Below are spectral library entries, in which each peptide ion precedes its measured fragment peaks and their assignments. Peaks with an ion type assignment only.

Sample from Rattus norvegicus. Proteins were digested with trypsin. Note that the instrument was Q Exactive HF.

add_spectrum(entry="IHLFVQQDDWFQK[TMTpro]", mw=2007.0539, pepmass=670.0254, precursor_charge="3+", ions=[(110.071,739,"Imm-H"),(120.081,881,"Imm-F"),(159.092,956,"Imm-W"),(251.150,440,"b2"),(305.215,203,"intact tag"),(364.235,374,"b3"),(451.320,999,"y1"),(511.303,218,"b4"),(561.368,107,"y2-H2O"),(562.352,460,"y2-NH3"),(579.379,635,"y2"),(610.371,290,"b5"),(726.448,407,"y3"),(738.431,160,"b6"),(1096.543,391,"b9")])
Probability correct: 99%

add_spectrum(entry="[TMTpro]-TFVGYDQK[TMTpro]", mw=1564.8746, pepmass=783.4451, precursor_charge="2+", ions=[(305.214,516,"intact tag"),(378.267,134,"a1"),(406.262,649,"b1"),(451.320,581,"y1"),(525.335,190,"a2"),(535.320,124,"b2-H2O"),(553.331,778,"b2"),(562.351,239,"y2-NH3"),(579.379,999,"y2"),(624.404,263,"a3"),(652.399,827,"b3"),(694.405,457,"y3"),(709.421,409,"b4"),(872.482,134,"b5"),(914.490,524,"y5"),(915.493,596,"y5 isotope"),(987.510,406,"b6"),(1013.560,423,"y6"),(1115.571,367,"b7")])
Probability correct: 99%

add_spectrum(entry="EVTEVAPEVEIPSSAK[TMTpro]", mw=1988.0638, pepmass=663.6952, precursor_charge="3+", ions=[(157.097,93,"int. PS-CO"),(167.081,35,"int. PS-H2O"),(185.092,89,"int. PS"),(201.123,107,"a2"),(227.103,138,"int. PE"),(229.118,93,"b2"),(231.097,80,"int. TE"),(298.139,35,"int. APE"),(305.214,34,"intact tag"),(312.155,61,"b3-H2O"),(326.171,118,"int. PEV"),(330.166,81,"b3"),(401.203,38,"int. TEVA"),(441.198,87,"b4-H2O"),(451.320,286,"y1"),(455.214,247,"int. PEVE"),(459.208,84,"b4"),(522.357,175,"y2"),(540.266,64,"b5-H2O"),(558.277,79,"b5"),(568.298,55,"int. PEVEI"),(609.389,273,"y3"),(611.303,74,"b6-H2O"),(629.314,110,"b6"),(678.411,35,"y4-H2O"),(696.421,349,"y4"),(775.463,81,"y5-H2O"),(793.473,999,"y5"),(855.408,80,"b8"),(906.558,41,"y6"),(954.477,32,"b9")])
Probability correct: 99%

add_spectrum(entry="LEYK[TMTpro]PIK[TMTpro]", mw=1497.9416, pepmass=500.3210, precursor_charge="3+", ions=[(136.076,396,"Imm-Y"),(183.149,249,"int. PI-CO"),(211.144,40,"int. PI"),(215.139,466,"a2"),(243.134,536,"b2"),(305.215,589,"intact tag"),(451.320,723,"y1"),(564.404,290,"y2"),(568.378,36,"int. YK[TMTpro]-CO"),(596.373,247,"int. YK[TMTpro]"),(661.457,999,"y3"),(707.406,41,"int. EYK[TMTpro]-H2O"),(725.416,162,"int. EYK[TMTpro]"),(810.503,43,"a4"),(838.500,66,"b4"),(1093.759,101,"y4"),(1256.822,70,"y5")])
Probability correct: 99%